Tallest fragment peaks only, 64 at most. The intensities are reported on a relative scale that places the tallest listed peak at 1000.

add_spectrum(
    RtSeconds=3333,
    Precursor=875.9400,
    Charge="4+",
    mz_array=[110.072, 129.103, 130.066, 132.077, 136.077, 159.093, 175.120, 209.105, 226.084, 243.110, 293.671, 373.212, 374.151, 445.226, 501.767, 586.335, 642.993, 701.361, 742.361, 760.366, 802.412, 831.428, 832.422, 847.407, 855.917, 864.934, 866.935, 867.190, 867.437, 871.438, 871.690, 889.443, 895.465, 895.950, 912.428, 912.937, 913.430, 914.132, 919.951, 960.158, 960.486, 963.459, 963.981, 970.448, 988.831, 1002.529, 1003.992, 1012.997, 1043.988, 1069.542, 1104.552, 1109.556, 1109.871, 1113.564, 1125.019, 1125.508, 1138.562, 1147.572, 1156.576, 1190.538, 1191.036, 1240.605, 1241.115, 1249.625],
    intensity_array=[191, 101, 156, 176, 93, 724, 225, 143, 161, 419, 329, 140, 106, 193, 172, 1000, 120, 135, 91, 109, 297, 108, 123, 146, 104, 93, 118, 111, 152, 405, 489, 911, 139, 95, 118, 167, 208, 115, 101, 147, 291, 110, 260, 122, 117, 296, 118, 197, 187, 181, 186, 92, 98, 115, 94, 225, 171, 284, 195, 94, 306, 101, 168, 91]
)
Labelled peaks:
586.335: y5
889.443: y8
159.093: Imm-W
871.690: precursor-NH3++++ 13C
243.110: int(NQ)
871.438: precursor-NH3++++
293.671: y5++
802.412: y7
1002.529: y9
960.486: b9
1147.572: b22-H2O++
963.981: y17++
175.120: y1
1012.997: b19++
1156.576: b22++
445.226: y8++
110.072: Imm-H
1104.552: b21-NH3++
1069.542: b20++
501.767: y9++
1241.115: b23-NH3++
847.407: b8
895.465: y16++
701.361: y6
642.993: y17+++
1003.992: b19-H2O++
988.831: y27+++
914.132: y25+++
963.459: b18++
760.366: b7
831.428: y15++
855.917: b16++
919.951: b17++
1240.605: b23-H2O++
1249.625: b23++
Possible identities: {"SSTFLSHSISNQANVHQSVISSWLSTDPAKDR selected as M+1": "good"}
Modified residues: none; Calculated mass: 3498.7128 Da; From protein: Nucleoporin Nup43 (NUP43, Q8NFH3); Position in protein: 308-339; Observed mass: 3499.731 Da (M+1 peak); Order taken from the database: S1-L5, S6-H7, S10-V15, P28-D31

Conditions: The sample analysed here came from Homo sapiens. Proteins were subjected to digestion with trypsin. Fragmentation method: HCD.